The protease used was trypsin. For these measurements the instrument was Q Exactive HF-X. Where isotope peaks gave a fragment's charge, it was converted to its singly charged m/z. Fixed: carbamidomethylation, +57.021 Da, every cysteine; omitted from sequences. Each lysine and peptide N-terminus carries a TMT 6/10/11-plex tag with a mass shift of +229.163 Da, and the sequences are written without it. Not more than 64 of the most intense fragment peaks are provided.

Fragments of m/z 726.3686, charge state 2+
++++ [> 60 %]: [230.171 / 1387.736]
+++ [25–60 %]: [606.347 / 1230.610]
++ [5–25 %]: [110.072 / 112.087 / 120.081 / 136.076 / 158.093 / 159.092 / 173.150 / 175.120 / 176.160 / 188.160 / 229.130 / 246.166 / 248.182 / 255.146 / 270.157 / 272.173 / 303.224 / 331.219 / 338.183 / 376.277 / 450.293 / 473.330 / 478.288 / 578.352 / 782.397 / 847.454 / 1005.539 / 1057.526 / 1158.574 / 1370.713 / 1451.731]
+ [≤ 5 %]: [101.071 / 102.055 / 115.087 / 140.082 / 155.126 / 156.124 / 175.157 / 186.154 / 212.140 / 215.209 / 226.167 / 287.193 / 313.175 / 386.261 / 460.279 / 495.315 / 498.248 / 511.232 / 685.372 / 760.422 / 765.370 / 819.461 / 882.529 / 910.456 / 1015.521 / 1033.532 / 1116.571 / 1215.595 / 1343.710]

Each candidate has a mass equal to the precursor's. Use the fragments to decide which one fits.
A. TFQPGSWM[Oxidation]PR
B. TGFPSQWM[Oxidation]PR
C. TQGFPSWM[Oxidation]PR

Option A. Matching b and y ions: 8 for A, 5 for B and 6 for C.

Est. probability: 99%
Interpreted peaks: [(230.171, "tag ion"), (606.347, "b3"), (782.397, "y7-64"), (255.146, "y2-17"), (331.219, "b1"), (159.092, "imm. W"), (175.120, "y1"), (478.288, "b2"), (272.173, "y2"), (847.454, "b6"), (1005.539, "a7"), (1057.526, "y9-64"), (303.224, "a1"), (578.352, "a3"), (120.081, "imm. F"), (450.293, "a2"), (112.087, "imm. R-17"), (158.093, "y1-17"), (1451.731, "parent"), (910.456, "y8-64"), (101.071, "imm. Q"), (760.422, "b5"), (1033.532, "b7"), (460.279, "b2-18"), (819.461, "a6"), (1015.521, "b7-18"), (1116.571, "b8-64")]